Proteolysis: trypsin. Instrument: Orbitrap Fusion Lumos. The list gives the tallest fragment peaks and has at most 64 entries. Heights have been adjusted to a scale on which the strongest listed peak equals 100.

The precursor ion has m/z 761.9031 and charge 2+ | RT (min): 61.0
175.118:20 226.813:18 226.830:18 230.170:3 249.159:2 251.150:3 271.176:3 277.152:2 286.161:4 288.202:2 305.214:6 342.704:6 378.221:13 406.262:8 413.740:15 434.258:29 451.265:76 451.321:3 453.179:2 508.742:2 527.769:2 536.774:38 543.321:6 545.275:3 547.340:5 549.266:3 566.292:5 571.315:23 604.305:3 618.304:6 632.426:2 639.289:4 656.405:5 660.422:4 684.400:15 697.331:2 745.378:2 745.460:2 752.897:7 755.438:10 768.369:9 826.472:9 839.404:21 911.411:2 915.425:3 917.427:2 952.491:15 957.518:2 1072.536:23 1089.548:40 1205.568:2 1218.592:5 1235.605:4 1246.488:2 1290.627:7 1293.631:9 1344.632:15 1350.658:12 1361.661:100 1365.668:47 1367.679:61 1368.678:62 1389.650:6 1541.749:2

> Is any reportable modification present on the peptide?
Yes. What should be reported: a TMTpro tag on the N-terminus.

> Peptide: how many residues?
10 residues long.

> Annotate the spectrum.
175.118 y1, 249.159 YL-CO internal, 251.150 HL internal, 271.176 y2-NH3, 277.152 YL internal, 288.202 y2, 305.214 intact tag, 406.262 a1, 413.740 b5(2+), 434.258 b1, 451.265 y3, 527.769 b7-H2O(2+), 536.774 b7(2+), 543.321 a2, 545.275 y9(2+), 549.266 y4-NH3, 566.292 y4, 571.315 b2, 618.304 b8(2+), 656.405 a3, 684.400 b3, 697.331 y5, 752.897 precursor-H2O(2+), 755.438 b4, 768.369 y6, 826.472 b5, 839.404 y7, 952.491 y8, 957.518 b6, 1072.536 b7, 1089.548 y9, 1235.605 b8

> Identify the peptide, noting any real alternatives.
(tmtpro)-EHLAAMDYLR, probability 0.99

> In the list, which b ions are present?
b1, b2, b3, b4, b5, b6, b7 and b8.

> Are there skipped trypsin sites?
None present.